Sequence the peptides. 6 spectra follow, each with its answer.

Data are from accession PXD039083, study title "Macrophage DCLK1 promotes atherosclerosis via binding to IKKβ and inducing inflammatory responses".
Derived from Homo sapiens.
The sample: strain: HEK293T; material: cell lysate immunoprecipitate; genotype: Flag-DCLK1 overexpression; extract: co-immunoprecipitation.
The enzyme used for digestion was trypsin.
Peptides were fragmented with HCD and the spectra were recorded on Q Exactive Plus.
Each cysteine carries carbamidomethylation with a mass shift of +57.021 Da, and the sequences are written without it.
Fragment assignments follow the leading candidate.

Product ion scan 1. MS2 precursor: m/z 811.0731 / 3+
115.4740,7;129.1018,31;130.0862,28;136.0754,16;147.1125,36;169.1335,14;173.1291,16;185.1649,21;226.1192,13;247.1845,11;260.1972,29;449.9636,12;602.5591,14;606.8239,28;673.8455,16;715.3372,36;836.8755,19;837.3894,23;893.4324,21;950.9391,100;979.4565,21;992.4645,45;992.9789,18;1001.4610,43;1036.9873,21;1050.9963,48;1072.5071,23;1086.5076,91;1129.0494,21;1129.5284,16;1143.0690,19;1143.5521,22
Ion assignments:
y1 +K: 147.1125
y2 +L: 260.1972
b11^2+: 715.3372
b13^2+ +EN: 836.8755
b14^2+ +I: 893.4324
b15^2+ +D: 950.9391
b16^2+ +T: 1001.4610
b17^2+ +V: 1050.9963
b18^2+ +A: 1086.5076
b19^2+ +L: 1143.0690
y1-18: 129.1018
y1-17: 130.0862
y17-17^2+: 1036.9873
b16-18^2+: 992.4645
a2: 185.1649
Putative peptide: LVEDEERRWTDENIDTVALK
Reliability: good
Cleavages seen: 8 of 19 | Protein's organism: Homo sapiens | Order taken from the database: L1-D11, E12-N13

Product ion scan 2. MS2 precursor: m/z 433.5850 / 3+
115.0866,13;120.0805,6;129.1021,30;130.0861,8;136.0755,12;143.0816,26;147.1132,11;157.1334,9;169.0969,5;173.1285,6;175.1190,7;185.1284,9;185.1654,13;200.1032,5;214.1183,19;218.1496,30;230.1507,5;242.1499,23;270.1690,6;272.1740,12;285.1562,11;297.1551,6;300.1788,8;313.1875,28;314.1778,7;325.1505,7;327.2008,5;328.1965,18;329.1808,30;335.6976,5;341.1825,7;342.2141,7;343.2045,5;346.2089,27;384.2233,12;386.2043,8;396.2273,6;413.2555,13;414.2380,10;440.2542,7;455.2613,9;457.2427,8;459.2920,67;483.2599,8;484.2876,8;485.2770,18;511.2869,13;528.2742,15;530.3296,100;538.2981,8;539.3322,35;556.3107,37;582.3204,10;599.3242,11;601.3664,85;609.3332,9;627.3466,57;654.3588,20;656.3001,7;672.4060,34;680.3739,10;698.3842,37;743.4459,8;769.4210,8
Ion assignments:
y1 +K: 147.1132
y2 +A: 218.1496
y3 +Q: 346.2089
y4 +L: 459.2920
y4^2+: 230.1507
y5 +A: 530.3296
y6 +A: 601.3664
y7 +A: 672.4060
y8 +A: 743.4459
b4: 414.2380
b5 +A: 485.2770
b6 +A: 556.3107
b7 +A: 627.3466
b7^2+: 314.1778
b8 +A: 698.3842
b9 +A: 769.4210
y1-18: 129.1021
y1-17: 130.0861
y3-17: 329.1808
y7-17^2+: 328.1965
b4-18: 396.2273
b6-18: 538.2981
b7-18: 609.3332
b8-18: 680.3739
b8-17^2+: 341.1825
internal-AA-28: 115.0866
internal-AA: 143.0816
internal-AL-28: 157.1334
internal-AL: 185.1284
internal-QA: 200.1032
internal-AAA: 214.1183
internal-LQ: 242.1499
internal-AAAA: 285.1562
internal-ALQ: 313.1875
internal-AAAL: 327.2008
internal-KAAA: 342.2141
internal-AALQ: 384.2233
internal-DKAA: 386.2043
Putative peptide: VDKAAAAAAALQAK
Reliability: firm
Cleavages seen: 10 of 13 | Protein's organism: Homo sapiens | Order taken from the database: V1-A4

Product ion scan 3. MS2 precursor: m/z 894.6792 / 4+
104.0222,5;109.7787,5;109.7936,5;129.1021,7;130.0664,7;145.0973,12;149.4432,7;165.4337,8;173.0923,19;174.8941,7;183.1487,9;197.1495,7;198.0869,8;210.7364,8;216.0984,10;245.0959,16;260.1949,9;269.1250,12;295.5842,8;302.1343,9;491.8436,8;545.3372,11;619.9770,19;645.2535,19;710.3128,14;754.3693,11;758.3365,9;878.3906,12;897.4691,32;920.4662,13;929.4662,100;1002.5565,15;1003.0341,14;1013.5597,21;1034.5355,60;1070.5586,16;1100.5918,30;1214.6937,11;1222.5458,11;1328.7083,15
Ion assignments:
y2 +LK: 260.1949
y5 +EGV: 545.3372
y9: 1013.5597
y10 +S: 1100.5918
y12 +DI: 1328.7083
y17^2+: 929.4662
y17^3+: 619.9770
y19^2+ +PL: 1034.5355
b2 +TA: 173.0923
b3 +E: 302.1343
b8: 878.3906
y1-18: 129.1021
y17-64^2+: 897.4691
y17-18^2+: 920.4662
b14-18^2+: 710.3128
a2: 145.0973
internal-QS-18: 198.0869
internal-QS: 216.0984
internal-PM[+15.9949]: 245.0959
internal-PM[+15.9949]EGVD: 645.2535
Putative peptide: TAEEM[+15.9949]KATESGAQSAPLPM[+15.9949]EGVDISPKQDEGVLK
Reliability: good
Cleavages seen: 10 of 33 | Protein's organism: Homo sapiens | Order taken from the database: T1-A2, E4-T8, E9-A15, P16-L17, P18-V22, D23-I24, P26-D29, E30-V32, L33-K34

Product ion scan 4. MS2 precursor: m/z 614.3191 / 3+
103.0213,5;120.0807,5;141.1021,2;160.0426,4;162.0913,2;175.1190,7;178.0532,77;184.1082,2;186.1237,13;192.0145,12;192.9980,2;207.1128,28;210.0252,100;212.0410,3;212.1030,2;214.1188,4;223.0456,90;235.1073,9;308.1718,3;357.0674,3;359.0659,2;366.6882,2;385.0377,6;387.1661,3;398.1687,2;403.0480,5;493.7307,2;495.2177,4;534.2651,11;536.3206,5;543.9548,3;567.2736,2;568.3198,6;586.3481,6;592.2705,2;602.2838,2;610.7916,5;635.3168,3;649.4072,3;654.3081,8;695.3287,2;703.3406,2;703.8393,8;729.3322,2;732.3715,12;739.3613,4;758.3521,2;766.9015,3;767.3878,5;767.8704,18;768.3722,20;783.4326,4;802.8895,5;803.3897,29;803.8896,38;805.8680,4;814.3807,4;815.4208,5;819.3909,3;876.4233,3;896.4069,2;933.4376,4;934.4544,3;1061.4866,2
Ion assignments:
y1 +R: 175.1190
y4 +FTI: 536.3206
y5 +L: 649.4072
y9^2+: 568.3198
y13^2+: 766.9015
y14^2+ +P: 815.4208
y14^3+: 543.9548
b2 +NP: 212.1030
y3-18^2+: 186.1237
y14-64^2+: 783.4326
b14-18^2+: 768.3722
a2: 184.1082
imm(F): 120.0807
Putative peptide: NPPPNADPNM[+15.9949]KLFTIR
Reliability: good
Cleavages seen: 6 of 15 | Protein's organism: Homo sapiens | Order taken from the database: N1-P2, P4-D7, P8-K11, F13-I15

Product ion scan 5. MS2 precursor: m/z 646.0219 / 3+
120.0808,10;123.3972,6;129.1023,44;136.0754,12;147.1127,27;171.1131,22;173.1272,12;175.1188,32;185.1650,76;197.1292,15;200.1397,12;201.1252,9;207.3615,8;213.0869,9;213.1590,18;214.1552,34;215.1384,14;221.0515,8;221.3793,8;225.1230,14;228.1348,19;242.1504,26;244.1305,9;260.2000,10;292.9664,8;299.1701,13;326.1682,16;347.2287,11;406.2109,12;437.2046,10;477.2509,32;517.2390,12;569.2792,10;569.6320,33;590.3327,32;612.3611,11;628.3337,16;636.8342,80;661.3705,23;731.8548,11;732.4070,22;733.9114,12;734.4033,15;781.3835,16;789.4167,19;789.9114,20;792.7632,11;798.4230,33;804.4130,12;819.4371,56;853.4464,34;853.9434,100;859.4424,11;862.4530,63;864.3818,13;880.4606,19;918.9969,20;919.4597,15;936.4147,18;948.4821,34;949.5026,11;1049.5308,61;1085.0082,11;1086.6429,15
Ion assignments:
y1 +K: 147.1127
y2 +I: 260.2000
y3 +S: 347.2287
y10: 1086.6429
y11^2+ +H: 612.3611
y13^2+ +NE: 733.9114
y14^2+ +E: 798.4230
y15^2+ +Q: 862.4530
y16^2+ +I: 918.9969
b2 +VI: 213.1590
y1-18: 129.1023
y14-18^2+: 789.4167
y14-17^2+: 789.9114
y15-18^2+: 853.4464
y15-17^2+: 853.9434
b11-18^2+: 636.8342
a2: 185.1650
Putative peptide: VIQENEHALQKDALSIK
Reliability: firm
Cleavages seen: 9 of 16 | Protein's organism: Homo sapiens | Order taken from the database: N5-E6, A8-L14

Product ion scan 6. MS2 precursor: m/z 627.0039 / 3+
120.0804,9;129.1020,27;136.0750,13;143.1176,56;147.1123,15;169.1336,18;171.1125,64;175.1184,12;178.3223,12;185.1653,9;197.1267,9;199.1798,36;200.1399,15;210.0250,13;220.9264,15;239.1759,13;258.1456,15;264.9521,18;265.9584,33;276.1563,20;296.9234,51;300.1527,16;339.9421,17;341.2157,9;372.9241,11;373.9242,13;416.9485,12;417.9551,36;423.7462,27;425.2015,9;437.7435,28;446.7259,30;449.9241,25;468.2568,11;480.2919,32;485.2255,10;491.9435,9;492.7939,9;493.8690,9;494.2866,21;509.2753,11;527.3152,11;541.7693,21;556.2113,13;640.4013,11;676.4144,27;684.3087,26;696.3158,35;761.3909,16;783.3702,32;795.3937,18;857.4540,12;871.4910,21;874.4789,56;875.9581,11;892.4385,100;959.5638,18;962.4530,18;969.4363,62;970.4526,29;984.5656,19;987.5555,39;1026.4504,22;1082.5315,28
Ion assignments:
y1 +K: 147.1123
y3 +YD: 425.2015
y6 +AAE: 696.3158
y7 +V: 795.3937
y8 +P: 892.4385
y8^2+: 446.7259
y15^2+: 875.9581
b6: 761.3909
b7 +I: 874.4789
b7^2+: 437.7435
b8 +I: 987.5555
b8^2+: 494.2866
y1-18: 129.1020
b7-17: 857.4540
a8: 959.5638
imm(F): 120.0804
imm(Y): 136.0750
Putative peptide: KFAREEIIPVAAEYDK
Reliability: firm
Cleavages seen: 8 of 15 | Protein's organism: Homo sapiens | Order taken from the database: F2-E6, A11-E13, Y14-D15